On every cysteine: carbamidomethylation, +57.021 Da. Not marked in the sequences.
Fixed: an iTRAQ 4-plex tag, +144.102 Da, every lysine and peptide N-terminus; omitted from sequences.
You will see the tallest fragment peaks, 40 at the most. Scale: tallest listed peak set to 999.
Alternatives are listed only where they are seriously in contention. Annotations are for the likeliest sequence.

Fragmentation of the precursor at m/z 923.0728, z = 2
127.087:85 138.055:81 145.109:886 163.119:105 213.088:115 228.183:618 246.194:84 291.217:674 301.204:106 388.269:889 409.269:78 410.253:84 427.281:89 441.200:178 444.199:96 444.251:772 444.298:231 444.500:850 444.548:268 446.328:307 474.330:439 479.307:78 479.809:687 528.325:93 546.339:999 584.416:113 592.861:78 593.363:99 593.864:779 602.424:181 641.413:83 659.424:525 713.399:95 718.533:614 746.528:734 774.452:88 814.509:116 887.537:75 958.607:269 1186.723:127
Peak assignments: 291.217 y1+; 388.269 y2+; 546.339 y4+; 659.424 y5+; 774.452 y6+; 887.537 y7+; 474.330 b2+; 746.528 b3+; 958.607 b5+; 1186.723 b7+; 593.864 b7++; 427.281 y3-H2O+; 528.325 y4-H2O+; 641.413 y5-H2O+; 718.533 a3+; 213.088 internal PD; 441.200 internal PDID; 145.109 intact tag
Interpretation: GKKPDIDITGPK
ID confidence: 99%
Modified residues: only the fixed ones; Molecular formula: C72[13C]12H145N19[15N]4O22; Monoisotopic mass: 1844.1219 Da; Precursor mass error: +5.0 ppm; Share of listed intensity explained: 59%; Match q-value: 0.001; Organism: Homo sapiens; Precursor neutral mass: 1844.131 Da

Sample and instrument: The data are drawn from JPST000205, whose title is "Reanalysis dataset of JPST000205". The sample under study is from Homo sapiens. Sample conditions: strain: HCT116; material: cells; health: colorectal cancer; itraq mix: metastatic clone (116, 117) vs non-metastatic parent clone (114, 115). Digested with trypsin. Instrument: LTQ Orbitrap Velos.